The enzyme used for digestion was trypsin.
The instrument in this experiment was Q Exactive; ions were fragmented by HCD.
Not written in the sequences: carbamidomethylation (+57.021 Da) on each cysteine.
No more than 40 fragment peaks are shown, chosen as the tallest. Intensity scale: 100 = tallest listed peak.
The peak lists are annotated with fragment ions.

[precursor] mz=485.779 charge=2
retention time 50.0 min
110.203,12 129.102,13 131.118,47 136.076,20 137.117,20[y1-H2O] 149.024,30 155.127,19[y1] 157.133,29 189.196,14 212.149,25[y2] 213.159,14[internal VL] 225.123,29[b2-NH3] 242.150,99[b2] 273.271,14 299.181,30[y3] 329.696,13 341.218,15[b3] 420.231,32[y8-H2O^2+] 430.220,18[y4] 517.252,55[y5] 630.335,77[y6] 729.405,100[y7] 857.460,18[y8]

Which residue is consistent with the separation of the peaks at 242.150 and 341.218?
The observed gap, 99.068, agrees with the residue mass of valine (V), 99.068.

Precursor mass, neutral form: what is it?
Evaluating 2 × (m/z − 1.00728) gives 969.543 Da.

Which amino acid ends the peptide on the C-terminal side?
Residue: lysine (K).

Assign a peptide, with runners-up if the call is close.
{"IQVLSMSGK(+8)": 0.99}

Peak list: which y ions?
y1, y2, y3, y4, y5, y6, y7 and y8.

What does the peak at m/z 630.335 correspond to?
m/z: 630.335 | Ion: y6 | Description: the last 6 residues (LSMSGK), charge 1+

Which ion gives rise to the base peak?
The peak at m/z 729.405 comes from y7, that is, the last 7 residues (VLSMSGK), charge 1+.